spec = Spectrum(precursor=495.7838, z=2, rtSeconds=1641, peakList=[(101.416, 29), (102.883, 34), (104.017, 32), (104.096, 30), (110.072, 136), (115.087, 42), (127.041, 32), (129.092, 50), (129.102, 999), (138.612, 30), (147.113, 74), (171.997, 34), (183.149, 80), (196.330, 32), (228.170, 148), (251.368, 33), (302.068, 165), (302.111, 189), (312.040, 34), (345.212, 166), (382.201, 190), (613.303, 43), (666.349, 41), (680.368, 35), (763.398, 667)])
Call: KVPGYTPTK (0.99)
Modified residues: none | Theoretical neutral mass: 989.5546 Da | Explained intensity: 68% | Backbone bonds with an ion: 4 of 8 | From protein: Beta-xylosidase (BSQ49_02020, A0A3Q8CS91) | Location: 63-71 | Organism: Liquorilactobacillus hordei | Precursor neutral mass: 989.553 Da | Stretches of unproven order: K1-V2, G4-T6, P7-T8
Peaks accounted for: y1-H2O at 129.102; y1 at 147.113; b2 at 228.170; y3 at 345.212; y7++ at 382.201; y6 at 666.349; y7 at 763.398

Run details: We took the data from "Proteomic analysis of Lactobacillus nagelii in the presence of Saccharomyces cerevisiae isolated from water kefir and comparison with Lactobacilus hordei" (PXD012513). Conditions of this sample: organism: Liquorilactobacillus hordei; strain: TMW 1.1822; material: whole culture cells; treatment: none (single culture); time: 10 hour; medium: water kefir medium. Proteins were proteolysed with trypsin. Run on Q Exactive HF, fragmented with HCD.